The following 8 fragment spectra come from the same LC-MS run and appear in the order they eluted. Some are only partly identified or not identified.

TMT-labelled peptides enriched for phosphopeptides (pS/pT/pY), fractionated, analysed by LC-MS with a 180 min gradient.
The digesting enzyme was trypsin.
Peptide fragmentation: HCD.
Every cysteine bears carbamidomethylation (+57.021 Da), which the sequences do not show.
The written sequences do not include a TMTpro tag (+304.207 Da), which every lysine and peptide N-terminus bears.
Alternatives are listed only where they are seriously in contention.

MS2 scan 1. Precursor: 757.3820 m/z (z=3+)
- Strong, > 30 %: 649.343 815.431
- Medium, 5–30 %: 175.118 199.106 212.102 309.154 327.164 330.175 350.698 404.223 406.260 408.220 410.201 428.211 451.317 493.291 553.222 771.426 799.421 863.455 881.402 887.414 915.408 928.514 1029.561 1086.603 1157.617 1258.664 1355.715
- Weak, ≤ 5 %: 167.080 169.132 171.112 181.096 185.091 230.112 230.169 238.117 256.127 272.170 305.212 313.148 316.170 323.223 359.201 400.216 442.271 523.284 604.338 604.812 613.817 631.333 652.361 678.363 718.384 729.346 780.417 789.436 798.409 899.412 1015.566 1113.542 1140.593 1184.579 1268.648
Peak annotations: y1 = 175.118, y3 = 404.223, y5 = 604.338, y6 = 718.384, y7 = 815.431, y7++ = 408.220, y8 = 928.514, y9 = 1029.561, y10 = 1157.617, y11 = 1258.664, y12 = 1355.715, y12++ = 678.363, b1 = 406.260, b2 = 493.291, b6 = 915.408, y7-NH3 = 798.409, y10-NH3 = 1140.593, b4-H3PO4 = 649.343, a6 = 887.414, int. PT-CO = 171.112, int. PT-H2O = 181.096, int. PT = 199.106, int. PN = 212.102, int. TQ = 230.112, int. PTQ-H2O = 309.154, int. PTQ = 327.164, int. PTQT = 428.211, cleaved tag = 305.212
Sequences that fit:
#1 TSSS(+79.97)PAPTQTLPNSITQR - moderate
#2 TSS(+79.97)SPAPTQTLPNSITQR - very weak
The peaks do not settle the modification site.

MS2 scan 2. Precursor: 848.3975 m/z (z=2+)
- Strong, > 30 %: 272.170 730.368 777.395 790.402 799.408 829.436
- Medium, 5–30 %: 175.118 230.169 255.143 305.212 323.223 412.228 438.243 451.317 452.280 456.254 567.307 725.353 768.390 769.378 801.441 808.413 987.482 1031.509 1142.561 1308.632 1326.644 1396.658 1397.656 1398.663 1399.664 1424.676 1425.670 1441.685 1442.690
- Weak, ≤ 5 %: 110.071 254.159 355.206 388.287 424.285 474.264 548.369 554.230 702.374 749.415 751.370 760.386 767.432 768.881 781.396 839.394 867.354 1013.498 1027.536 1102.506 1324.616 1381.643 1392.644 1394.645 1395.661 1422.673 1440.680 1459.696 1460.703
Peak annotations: y1 = 175.118, y2 = 272.170, y4 = 554.230, y7 = 867.354, b1 = 452.280, b2 = 567.307, b3 = 730.368, b4 = 829.436, b6 = 1027.536, b7 = 1142.561, y2-H2O = 254.159, y2-NH3 = 255.143, y3-H3PO4 = 355.206, y4-H3PO4 = 456.254, y7-H3PO4 = 769.378, y9-H3PO4 = 1031.509, b9-H3PO4 = 1326.644, a1 = 424.285, a3 = 702.374, a4 = 801.441, precursor-H3PO4++ = 799.408, precursor-H2O++ = 839.394, cleaved tag = 305.212
Sequences that fit:
#1 FDYVPTDTT(+79.97)PR - very strong
Modified residues: phosphorylation on T9
Calculated mass: 1694.7878 Da
Cleavages seen: 8 of 10

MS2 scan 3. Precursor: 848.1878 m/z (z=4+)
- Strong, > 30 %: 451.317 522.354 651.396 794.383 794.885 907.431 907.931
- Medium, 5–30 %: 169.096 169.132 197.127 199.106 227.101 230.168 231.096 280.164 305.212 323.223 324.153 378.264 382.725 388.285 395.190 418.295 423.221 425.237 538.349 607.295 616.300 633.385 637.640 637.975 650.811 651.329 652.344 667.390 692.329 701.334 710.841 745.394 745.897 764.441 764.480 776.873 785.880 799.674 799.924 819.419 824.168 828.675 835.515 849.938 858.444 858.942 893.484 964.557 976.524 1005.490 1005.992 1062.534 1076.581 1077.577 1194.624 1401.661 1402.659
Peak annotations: y1 = 451.317, y2 = 522.354, y3 = 651.396, y4 = 764.480, y5 = 835.515, y6 = 964.557, b8++ = 616.300, b12++ = 794.383, b14++ = 907.431, b16++ = 1005.490, y3-H2O = 633.385, b8-H2O++ = 607.295, b9-H2O++ = 650.811, b10-H2O = 1401.661, b10-H2O++ = 701.334, b12-H3PO4++ = 745.394, b14-H3PO4++ = 858.444, int. PA = 169.096, int. PV-CO = 169.132, int. PV = 197.127, int. TP = 199.106, int. PE = 227.101, int. TE = 231.096, int. PEP = 324.153, int. PAPE = 395.190, int. PEPV = 423.221, int. PVID = 425.237, int. PEPVID = 651.329, cleaved tag = 305.212, b12++ M+1 = 794.885, b14-H3PO4++ M+1 = 858.942, b14++ M+1 = 907.931, b16++ M+1 = 1005.992, b10-H2O M+1 = 1402.659
Sequences that fit:
#1 RSSTSQT(+79.97)VSTPAPEPVIDSTEAIEAK - very weak
#2 RSSTSQTVST(+79.97)PAPEPVIDSTEAIEAK - very weak
#3 RSSTS(+79.97)QTVSTPAPEPVIDSTEAIEAK - very weak
#4 RSSTSQTVS(+79.97)TPAPEPVIDSTEAIEAK - very weak
The peaks do not settle the modification site.

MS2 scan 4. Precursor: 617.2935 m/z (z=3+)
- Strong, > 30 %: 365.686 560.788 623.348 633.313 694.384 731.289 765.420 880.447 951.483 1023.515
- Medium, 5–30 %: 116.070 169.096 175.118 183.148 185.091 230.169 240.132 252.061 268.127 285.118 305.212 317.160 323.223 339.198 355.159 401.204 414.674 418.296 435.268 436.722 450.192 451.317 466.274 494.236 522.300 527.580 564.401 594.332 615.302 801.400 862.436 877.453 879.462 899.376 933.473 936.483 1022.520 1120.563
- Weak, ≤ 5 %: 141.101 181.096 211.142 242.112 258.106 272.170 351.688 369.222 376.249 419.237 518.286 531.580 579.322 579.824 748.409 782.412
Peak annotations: y1 = 175.118, y3 = 435.268, y4 = 522.300, y5 = 623.348, y6 = 694.384, y7 = 765.420, y8 = 880.447, y9 = 951.483, y10 = 1022.520, b4 = 731.289, b6 = 899.376, y8-H2O = 862.436, y9-H2O = 933.473, b3-H3PO4 = 518.286, b4-H3PO4 = 633.313, b6-H3PO4 = 801.400, int. PA-CO = 141.101, int. PA = 169.096, int. PAA = 240.132, int. AAD = 258.106, int. DPAA = 355.159, cleaved tag = 305.212
Sequences that fit:
#1 S(+79.97)GSDPAADAATSFLR - weak
#2 SGS(+79.97)DPAADAATSFLR - weak
The peaks do not settle the modification site.

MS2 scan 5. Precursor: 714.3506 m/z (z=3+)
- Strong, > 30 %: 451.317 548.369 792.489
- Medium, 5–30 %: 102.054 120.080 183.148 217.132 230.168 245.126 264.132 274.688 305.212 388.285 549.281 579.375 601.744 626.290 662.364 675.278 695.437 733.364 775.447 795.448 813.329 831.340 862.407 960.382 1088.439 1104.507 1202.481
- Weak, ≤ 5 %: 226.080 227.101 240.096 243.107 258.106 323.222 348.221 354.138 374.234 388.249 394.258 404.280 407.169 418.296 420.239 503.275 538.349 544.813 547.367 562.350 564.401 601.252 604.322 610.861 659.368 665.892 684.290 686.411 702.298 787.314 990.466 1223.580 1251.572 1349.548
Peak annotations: y1 = 451.317, y2 = 548.369, y2++ = 274.688, y3 = 695.437, y3++ = 348.221, y4 = 792.489, b2 = 601.252, b3 = 702.298, b4 = 831.340, b5 = 960.382, b6 = 1088.439, b7 = 1202.481, b8 = 1349.548, b2-H3PO4 = 503.275, b3-H3PO4 = 604.322, b3-H2O = 684.290, b4-H3PO4 = 733.364, b4-H2O = 813.329, b5-H3PO4 = 862.407, b6-H3PO4 = 990.466, b7-H3PO4 = 1104.507, b8-H3PO4 = 1251.572, int. FP-CO = 217.132, int. EQ-H2O = 240.096, int. QN = 243.107, int. FP = 245.126, int. EQ = 258.106, E immonium = 102.054, F immonium = 120.080, cleaved tag = 305.212
Sequences that fit:
#1 T(+79.97)DTEEQNFPFPK - very strong
Modified residues: phosphorylation on T1
Calculated mass: 2140.0375 Da
Cleavages seen: 10 of 11
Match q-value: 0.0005
Termini: one end was not made by the enzyme

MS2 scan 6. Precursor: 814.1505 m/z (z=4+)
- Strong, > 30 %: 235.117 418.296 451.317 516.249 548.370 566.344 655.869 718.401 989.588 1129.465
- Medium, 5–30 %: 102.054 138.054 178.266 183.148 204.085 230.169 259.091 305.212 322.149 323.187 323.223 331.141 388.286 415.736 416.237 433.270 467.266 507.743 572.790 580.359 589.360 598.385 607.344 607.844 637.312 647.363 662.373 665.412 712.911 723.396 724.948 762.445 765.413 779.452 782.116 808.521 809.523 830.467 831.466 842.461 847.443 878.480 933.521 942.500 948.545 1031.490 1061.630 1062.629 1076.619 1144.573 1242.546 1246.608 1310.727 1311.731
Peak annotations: y1 = 451.317, y2 = 566.344, y3 = 665.412, y4 = 779.452, y6 = 989.588, y7 = 1076.619, y8++ = 607.344, y9 = 1310.727, y9++ = 655.869, b1 = 418.296, b3 = 589.360, b4 = 718.401, b5 = 847.443, b7 = 1129.465, b8 = 1242.546, b7-H3PO4 = 1031.490, b8-H3PO4 = 1144.573, int. PH = 235.117, int. EE = 259.091, int. PHS = 322.149, int. ACV = 331.141, E immonium = 102.054, cleaved tag = 305.212, y8++ M+1 = 607.844, y9 M+1 = 1311.731
Sequences that fit:
#1 IGNEES(+79.97)DLEEACVLPHSPINVDK - very strong
Modified residues: phosphorylation on S6
Calculated mass: 3252.5871 Da
Cleavages seen: 14 of 22
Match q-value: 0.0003

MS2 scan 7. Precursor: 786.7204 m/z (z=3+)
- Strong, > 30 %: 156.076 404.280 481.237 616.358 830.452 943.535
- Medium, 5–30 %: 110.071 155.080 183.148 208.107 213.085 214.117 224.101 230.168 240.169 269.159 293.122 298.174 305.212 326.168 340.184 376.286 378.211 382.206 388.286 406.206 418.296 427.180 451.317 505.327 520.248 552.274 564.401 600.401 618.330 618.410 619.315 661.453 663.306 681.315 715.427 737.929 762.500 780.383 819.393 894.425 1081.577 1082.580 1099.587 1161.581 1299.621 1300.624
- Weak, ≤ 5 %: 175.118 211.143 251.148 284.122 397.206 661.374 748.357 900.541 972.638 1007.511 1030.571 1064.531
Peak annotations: y1 = 156.076, y2 = 269.159, y4 = 481.237, y5 = 552.274, y6 = 681.315, y7 = 780.383, y8 = 894.425, y9 = 1007.511, y10 = 1064.531, y11 = 1161.581, b1 = 404.280, b3 = 616.358, b4 = 715.427, b5 = 830.452, b6 = 943.535, b7 = 1030.571, y2-H2O = 251.148, y6-H2O = 663.306, b8-H3PO4 = 1099.587, a1 = 376.286, int. PG = 155.080, int. PD = 213.085, int. NV = 214.117, int. APD = 284.122, int. PDI = 326.168, int. PGIN = 382.206, int. VEAP = 397.206, int. PDVD = 427.180, H immonium = 110.071, cleaved tag = 305.212
Sequences that fit:
#1 VPDVDISS(+79.97)PGINVEAPDIH - very strong
Modified residues: phosphorylation on S8
Calculated mass: 2357.1477 Da
Cleavages seen: 16 of 18
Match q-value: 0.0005
Termini: one end was not made by the enzyme

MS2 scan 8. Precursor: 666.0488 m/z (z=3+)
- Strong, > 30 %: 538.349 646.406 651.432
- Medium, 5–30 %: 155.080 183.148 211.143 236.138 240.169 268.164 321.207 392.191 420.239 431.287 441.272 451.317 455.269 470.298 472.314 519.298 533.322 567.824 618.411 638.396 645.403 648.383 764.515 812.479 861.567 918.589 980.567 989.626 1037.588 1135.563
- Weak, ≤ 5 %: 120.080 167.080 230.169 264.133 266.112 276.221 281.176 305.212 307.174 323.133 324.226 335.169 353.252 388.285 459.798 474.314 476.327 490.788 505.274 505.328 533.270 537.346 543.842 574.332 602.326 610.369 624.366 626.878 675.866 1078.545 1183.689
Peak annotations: y1 = 451.317, y2 = 538.349, y3 = 651.432, y4 = 764.515, y5 = 861.567, y5++ = 431.287, y6 = 918.589, y6++ = 459.798, y7 = 989.626, y8++ = 543.842, y10++ = 675.866, b1 = 420.239, b2 = 533.322, b3 = 646.406, b7 = 1078.545, b8 = 1135.563, y10-H3PO4++ = 626.878, b5-H3PO4 = 812.479, b7-H3PO4 = 980.567, b8-H3PO4 = 1037.588, a2 = 505.328, a3 = 618.411, int. GP = 155.080, int. LP-CO = 183.148, int. LP = 211.143, int. GPI = 268.164, int. LLP = 324.226, cleaved tag = 305.212
Sequences that fit:
#1 DLLPS(+79.97)PAGPILSK - very strong
Modified residues: phosphorylation on S5
Calculated mass: 1995.1303 Da
Cleavages seen: 11 of 12
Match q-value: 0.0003